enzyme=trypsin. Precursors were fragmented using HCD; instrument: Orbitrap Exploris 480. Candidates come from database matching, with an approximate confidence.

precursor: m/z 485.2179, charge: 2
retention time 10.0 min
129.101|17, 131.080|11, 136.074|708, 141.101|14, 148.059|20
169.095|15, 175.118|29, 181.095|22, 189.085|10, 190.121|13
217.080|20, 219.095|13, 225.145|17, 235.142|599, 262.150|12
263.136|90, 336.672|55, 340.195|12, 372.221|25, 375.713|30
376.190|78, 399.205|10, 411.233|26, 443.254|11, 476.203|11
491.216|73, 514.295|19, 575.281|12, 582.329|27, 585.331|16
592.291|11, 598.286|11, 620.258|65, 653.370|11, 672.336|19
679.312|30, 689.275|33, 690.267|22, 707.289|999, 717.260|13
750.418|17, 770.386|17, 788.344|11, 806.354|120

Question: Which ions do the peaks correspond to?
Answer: y1 +R = 175.118, y2 +S = 262.150, y3 +N = 376.190, y4 +D = 491.216, y5 +E = 620.258, y6 +S = 707.289, y7 +V = 806.354, b2 +YV = 263.136, y6-H2O = 689.275, y7-H2O = 788.344, b6-H2O = 690.267, a2 = 235.142, p-H2O 2+ = 476.203, internal SE-CO = 189.085, internal SE = 217.080, Y immonium = 136.074

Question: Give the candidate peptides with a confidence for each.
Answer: YVSEDNSR (very high)

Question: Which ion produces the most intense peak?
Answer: Peak at m/z 707.289, assigned y6: the last 6 residues (SEDNSR), charge 1+.

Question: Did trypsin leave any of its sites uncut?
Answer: Zero missed sites.